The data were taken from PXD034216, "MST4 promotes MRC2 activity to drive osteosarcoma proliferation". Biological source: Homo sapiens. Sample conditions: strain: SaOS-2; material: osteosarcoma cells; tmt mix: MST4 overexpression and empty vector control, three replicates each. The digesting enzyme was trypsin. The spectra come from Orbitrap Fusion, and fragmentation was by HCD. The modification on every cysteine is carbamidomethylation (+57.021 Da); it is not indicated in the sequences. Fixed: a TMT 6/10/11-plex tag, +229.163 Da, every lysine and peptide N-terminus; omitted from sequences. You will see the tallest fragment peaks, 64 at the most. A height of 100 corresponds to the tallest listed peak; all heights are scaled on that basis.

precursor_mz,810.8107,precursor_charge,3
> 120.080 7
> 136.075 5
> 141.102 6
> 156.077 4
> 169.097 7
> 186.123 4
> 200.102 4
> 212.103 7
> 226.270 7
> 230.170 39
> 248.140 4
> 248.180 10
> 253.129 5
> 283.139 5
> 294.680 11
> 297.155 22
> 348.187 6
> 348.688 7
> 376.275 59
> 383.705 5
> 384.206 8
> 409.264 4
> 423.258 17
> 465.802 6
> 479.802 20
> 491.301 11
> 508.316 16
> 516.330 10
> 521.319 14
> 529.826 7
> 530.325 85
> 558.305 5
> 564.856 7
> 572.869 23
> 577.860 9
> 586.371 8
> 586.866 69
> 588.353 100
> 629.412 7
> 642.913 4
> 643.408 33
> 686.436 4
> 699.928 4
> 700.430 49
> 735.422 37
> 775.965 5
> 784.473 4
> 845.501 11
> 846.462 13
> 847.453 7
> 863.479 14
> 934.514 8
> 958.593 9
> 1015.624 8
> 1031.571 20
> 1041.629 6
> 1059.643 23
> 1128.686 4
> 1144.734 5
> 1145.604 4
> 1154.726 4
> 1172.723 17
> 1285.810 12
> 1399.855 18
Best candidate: EKEITIINPAQFPDK, probability 99%
Chemical formula: C103[13C]12H187N22[15N]3O31
Calculated monoisotopic mass: 2429.4138 Da
Precursor error: -1.5 ppm
Share of listed intensity explained: 78%
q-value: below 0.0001
Protein: Translation factor GUF1, mitochondrial (GUF1, Q8N442)
Residues: 449-463
Protein's organism: Homo sapiens
Measured neutral mass: 2429.410 Da
Order not fixed by the main ion series: E1-E3
Assignments: 376.275 = y1, 491.301 = y2, 588.353 = y3, 294.680 = y3 2+, 735.422 = y4, 863.479 = y5, 934.514 = y6, 1031.571 = y7, 1145.604 = y8, 423.258 = b3 2+, 958.593 = b4, 479.802 = b4 2+, 1059.643 = b5, 530.325 = b5 2+, 1172.723 = b6, 586.866 = b6 2+, 1285.810 = b7, 643.408 = b7 2+, 1399.855 = b8, 700.430 = b8 2+, 784.473 = b10 2+, 1041.629 = b5-H2O, 521.319 = b5-H2O 2+, 577.860 = b6-H2O 2+, 775.965 = b10-NH3 2+, 1144.734 = a6, 141.102 = internal PA-CO, 169.097 = internal PA, 200.102 = internal AQ, 212.103 = internal NP, 283.139 = internal NPA, 297.155 = internal PAQ, 120.080 = Imm-F, 230.170 = whole tag